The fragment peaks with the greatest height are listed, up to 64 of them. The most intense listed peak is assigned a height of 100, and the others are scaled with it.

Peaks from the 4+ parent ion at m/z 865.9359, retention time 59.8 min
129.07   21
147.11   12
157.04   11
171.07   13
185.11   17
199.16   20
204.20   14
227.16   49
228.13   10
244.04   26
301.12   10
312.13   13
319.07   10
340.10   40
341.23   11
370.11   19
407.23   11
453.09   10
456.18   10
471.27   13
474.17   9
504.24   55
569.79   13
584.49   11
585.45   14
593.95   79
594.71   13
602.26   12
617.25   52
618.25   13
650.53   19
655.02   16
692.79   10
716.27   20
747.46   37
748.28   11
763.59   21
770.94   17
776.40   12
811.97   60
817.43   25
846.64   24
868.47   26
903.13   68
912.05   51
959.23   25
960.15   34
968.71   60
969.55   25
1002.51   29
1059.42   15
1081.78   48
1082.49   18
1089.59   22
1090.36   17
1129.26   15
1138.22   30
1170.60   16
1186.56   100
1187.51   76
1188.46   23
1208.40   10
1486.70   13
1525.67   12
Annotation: 147.11 = y1+; 204.20 = y2+; 319.07 = y3+; 504.24 = y5+; 617.25 = y6+; 716.27 = y7+; 817.43 = y8+; 1002.51 = y10+; 1089.59 = y11+; 1186.56 = y12+; 593.95 = y12++; 650.53 = y13++; 1525.67 = y15+; 763.59 = y15++; 171.07 = b2+; 655.02 = b12++; 747.46 = b14++; 811.97 = b15++; 868.47 = b16++; 912.05 = b17++; 968.71 = b18++; 1081.78 = b20++; 1138.22 = b21++; 129.07 = y1-H2O+; 301.12 = y3-H2O+; 903.13 = b17-H2O++; 1129.26 = b21-H2O++; 618.25 = y6+ 13C; 1187.51 = y12+ 13C
Likeliest peptide: AVLGNKEHQSEN(deam)GQEISLPELPSGQTVIGQDGK
Estimated probability: 55%
Next best: AVLGN(deam)KEHQSENGQEISLPELPSGQTVIGQDGK [30%]; AVLGNKEHQ(deam)SENGQEISLPELPSGQTVIGQDGK [10%]
These differ only in where the modification sits.
Observed mass: 3459.714 Da

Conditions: The sample derives from Xenopus laevis. Sample conditions: material: egg extract; extract: biotinylated H3.3 N-terminal tail peptide pull-down, streptavidin beads. The peptides result from digestion with trypsin. Acquired on Orbitrap Fusion with HCD. The fragment scans are low resolution (about ±0.5 m/z).